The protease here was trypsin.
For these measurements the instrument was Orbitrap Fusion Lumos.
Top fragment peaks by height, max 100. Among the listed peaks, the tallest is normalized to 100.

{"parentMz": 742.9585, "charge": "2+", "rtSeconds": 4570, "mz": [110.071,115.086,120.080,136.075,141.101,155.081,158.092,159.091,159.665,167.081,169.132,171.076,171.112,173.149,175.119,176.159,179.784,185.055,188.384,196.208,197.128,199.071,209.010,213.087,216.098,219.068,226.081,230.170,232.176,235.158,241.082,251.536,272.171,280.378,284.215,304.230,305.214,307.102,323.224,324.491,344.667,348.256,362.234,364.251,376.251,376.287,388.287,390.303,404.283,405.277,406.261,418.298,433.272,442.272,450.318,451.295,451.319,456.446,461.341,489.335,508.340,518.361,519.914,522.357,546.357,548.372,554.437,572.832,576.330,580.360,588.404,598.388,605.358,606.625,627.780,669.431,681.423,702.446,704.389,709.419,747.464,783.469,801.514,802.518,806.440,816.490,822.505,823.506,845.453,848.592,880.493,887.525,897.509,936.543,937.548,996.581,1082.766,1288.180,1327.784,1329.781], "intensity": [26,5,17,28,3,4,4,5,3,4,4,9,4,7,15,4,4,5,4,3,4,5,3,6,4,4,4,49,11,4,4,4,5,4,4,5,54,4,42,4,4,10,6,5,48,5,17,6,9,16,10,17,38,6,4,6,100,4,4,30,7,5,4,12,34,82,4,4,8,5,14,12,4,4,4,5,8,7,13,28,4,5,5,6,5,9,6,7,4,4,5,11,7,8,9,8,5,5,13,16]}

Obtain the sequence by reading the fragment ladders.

The 2+ precursor ion, m/z 742.9585, has neutral mass 1483.902 Da.

y series, read from the C-terminus, starting from water plus a proton (19.018):
y1 451.319: +432.301 = K(+304.21)
y2 598.388: +147.069 = F
y3 669.431: +71.043 = A
y4 783.469: +114.038 = N
y5 897.509: +114.040 = N
y6 996.581: +99.072 = V
Subtract the last y ion from the whole peptide (MH+): 488.33 = a gap that could be A + L/I, after taking off the terminal +304.21

b ions read from the N-terminal end; the starting point is a proton (1.007):
b1 376.251: +375.244 = A with the terminal +304.21
b2 489.335: +113.084 = L/I
b3 588.404: +99.069 = V
b4 702.446: +114.042 = N
b5 816.490: +114.044 = N
b6 887.525: +71.035 = A
Taking water and the last b ion from MH+ leaves 579.37 = a gap that could be F + K(+304.21)

It matches [TMTpro]-AIVNNAFK[TMTpro], which is 1483.901 Da by calculation. Telling L from I takes more than these masses.

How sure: 99%
Peak annotations: 451.319 = y1, 305.214 = intact tag, 376.251 = b1, 489.335 = b2, 120.080 = imm(F), 588.404 = b3, 598.388 = y2, 887.525 = b6, 348.256 = a1, 816.490 = b5, 996.581 = y6, 702.446 = b4, 897.509 = y5, 783.469 = y4, 669.431 = y3, 461.341 = a2